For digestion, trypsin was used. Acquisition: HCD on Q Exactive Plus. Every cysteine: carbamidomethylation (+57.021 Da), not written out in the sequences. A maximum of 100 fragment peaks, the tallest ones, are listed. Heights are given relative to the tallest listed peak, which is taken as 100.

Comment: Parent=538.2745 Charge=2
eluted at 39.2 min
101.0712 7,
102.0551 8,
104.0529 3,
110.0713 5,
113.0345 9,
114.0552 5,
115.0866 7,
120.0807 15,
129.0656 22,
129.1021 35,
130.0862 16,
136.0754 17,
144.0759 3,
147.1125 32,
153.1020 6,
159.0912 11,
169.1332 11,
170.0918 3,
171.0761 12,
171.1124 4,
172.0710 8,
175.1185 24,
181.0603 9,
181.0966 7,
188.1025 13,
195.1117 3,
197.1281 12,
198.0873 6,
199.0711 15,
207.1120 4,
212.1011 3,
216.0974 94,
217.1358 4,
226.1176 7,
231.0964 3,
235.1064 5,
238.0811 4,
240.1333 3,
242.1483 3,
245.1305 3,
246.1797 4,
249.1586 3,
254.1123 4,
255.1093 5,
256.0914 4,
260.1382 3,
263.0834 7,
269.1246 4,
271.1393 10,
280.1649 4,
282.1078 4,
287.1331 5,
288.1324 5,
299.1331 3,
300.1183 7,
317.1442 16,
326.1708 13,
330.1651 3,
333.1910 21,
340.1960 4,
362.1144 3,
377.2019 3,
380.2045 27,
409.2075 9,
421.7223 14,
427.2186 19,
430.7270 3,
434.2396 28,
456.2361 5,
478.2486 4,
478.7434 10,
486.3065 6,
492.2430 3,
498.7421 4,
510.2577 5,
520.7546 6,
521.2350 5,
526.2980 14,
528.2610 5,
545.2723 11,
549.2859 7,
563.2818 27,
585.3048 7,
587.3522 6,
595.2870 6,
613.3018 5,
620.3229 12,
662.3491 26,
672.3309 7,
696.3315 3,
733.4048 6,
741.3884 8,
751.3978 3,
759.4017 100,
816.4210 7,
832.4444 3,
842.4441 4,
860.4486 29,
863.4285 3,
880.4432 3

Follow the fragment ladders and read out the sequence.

Precursor m/z = 538.2745, charge = 2+, neutral mass = 1074.534 Da.

y ladder, read from the C-terminal end, beginning with water plus a proton (19.018):
y1 147.1125: +128.0947 = K
y2 333.1910: +186.0785 = W
y3 434.2396: +101.0486 = T
y4 563.2818: +129.0422 = E
y5 662.3491: +99.0673 = V
y6 759.4017: +97.0526 = P
y7 860.4486: +101.0469 = T
The whole peptide (MH+) lies 215.09 above the last y ion, matching possibly N + T, or Q + S (order not shown)

Take a proton (1.007) as the start and read the b series from the N-terminus:
b2 216.0974: +215.0901 = possibly N + T, or Q + S (order not shown)
b3 317.1442: +101.0468 = T

Partial sequence: <gap 215.0901>TPVETWK.

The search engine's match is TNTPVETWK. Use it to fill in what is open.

TN accounts for the 215.0901 gap (calc. 215.091).
Whole peptide: calculated 1074.535 Da, measured 1074.534.

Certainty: almost certain, 99%
Identified fragments: E immonium at 102.0551, y(1)-H2O at 129.1021, y(1)-NH3 at 130.0862, y(1) at 147.1125, W immonium at 159.0912, internal PV-CO at 169.1332, a(2) at 188.1025, internal PV at 197.1281, b(2)-H2O at 198.0873, b(2)-NH3 at 199.0711, b(2) at 216.0974, internal ET at 231.0964, internal TW-CO at 260.1382, internal TW at 288.1324, b(3)-H2O at 299.1331, b(3)-NH3 at 300.1183, b(3) at 317.1442, internal PVE at 326.1708, internal VET at 330.1651, y(2) at 333.1910, y(6)²⁺ at 380.2045, y(7)-H2O²⁺ at 421.7223, internal TPVE at 427.2186, y(7)²⁺ at 430.7270, y(3) at 434.2396, y(8)-H2O²⁺ at 478.7434, y(4)-H2O at 545.2723, y(4) at 563.2818, y(5) at 662.3491, y(6)-H2O at 741.3884, y(6) at 759.4017, y(7)-H2O at 842.4441, y(7) at 860.4486